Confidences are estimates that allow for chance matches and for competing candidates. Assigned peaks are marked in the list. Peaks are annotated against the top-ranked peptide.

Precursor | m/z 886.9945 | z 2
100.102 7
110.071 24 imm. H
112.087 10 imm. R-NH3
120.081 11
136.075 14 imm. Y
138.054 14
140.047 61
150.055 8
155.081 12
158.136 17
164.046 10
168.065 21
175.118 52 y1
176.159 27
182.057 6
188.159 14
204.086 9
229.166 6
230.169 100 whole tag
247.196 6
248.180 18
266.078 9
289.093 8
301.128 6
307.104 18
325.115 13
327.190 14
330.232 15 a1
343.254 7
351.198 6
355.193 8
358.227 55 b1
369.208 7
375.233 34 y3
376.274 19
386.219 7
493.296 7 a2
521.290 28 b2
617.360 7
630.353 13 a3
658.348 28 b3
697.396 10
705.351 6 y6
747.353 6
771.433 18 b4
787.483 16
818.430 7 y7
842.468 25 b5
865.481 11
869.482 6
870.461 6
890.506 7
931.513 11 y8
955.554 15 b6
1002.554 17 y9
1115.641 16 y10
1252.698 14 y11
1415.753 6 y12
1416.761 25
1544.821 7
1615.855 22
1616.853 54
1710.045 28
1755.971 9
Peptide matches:
1) (+229.16)-QYHLALLTNDTVR (99%)
Modifications: a TMT 6/10/11-plex tag on the N-terminus; Theoretical neutral mass: 1771.9784 Da; Error: -2.2 ppm; Intensity explained: 47%; Bonds covered: 9 of 12; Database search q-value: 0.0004; Protein: RNA helicase (NEMVEDRAFT_v1g95706, A7RWA7); Position in protein: 275-287; Species: Nematostella vectensis; Order not shown by the fragments: T8-D10, T11-V12

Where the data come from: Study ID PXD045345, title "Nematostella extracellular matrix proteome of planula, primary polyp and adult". The sample was sourced from Nematostella vectensis. Recorded for this sample: material: decellularized mesoglea (extracellular matrix). Digestion was done with trypsin. Instrument = Q Exactive.